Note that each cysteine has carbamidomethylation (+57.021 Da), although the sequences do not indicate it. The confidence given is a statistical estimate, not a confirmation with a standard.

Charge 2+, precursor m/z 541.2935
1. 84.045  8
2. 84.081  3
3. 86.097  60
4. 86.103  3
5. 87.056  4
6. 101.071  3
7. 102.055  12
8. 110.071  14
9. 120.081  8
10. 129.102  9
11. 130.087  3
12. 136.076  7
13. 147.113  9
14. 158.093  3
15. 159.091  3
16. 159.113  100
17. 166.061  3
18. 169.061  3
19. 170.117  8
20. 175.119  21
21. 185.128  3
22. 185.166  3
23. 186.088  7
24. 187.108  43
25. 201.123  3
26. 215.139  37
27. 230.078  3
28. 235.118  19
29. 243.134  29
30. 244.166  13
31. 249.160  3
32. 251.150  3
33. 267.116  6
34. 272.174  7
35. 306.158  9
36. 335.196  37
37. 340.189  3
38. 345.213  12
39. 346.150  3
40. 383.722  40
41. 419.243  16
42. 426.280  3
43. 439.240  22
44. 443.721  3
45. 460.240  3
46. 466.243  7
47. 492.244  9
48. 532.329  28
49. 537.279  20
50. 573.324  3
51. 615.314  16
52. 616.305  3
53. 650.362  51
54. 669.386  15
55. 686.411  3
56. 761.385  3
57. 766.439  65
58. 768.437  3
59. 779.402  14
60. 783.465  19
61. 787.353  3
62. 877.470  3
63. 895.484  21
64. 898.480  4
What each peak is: y1 +R = 175.119 | y2 +M = 306.158 | y3 +L = 419.243 | y4 +L = 532.329 | y5 +H = 669.386 | y5^2+ = 335.196 | y6 +P = 766.439 | y6^2+ = 383.722 | y7 +E = 895.484 | b2 +SV = 187.108 | y1-NH3 = 158.093 | y7-H2O = 877.470 | y7-H2O^2+ = 439.240 | a2 = 159.113 | internal-PH = 235.118 | internal-HL = 251.150 | imm(E-H2O) = 84.045 | imm(L/I) = 86.097 | imm(E) = 102.055 | imm(H) = 110.071
Rank 1: SVEPHLLMR
Probability correct: 99%
Lower-ranked matches: none found
Formula: C47H80N14O13S; Monoisotopic mass: 1080.5750 Da; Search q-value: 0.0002; Protein match: 1-Acylglycerol-3-phosphate O-acyltransferase 3, isoform E (Agpat3, D5AEK7); Position in protein: 263-271; Protein's organism: Drosophila melanogaster; Order taken from the database: S1-V2

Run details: The analysed material came from Drosophila melanogaster. Sample conditions: material: flight muscle. Digestion was done with trypsin. Fragmentation was carried out by HCD, with Q Exactive HF as the instrument.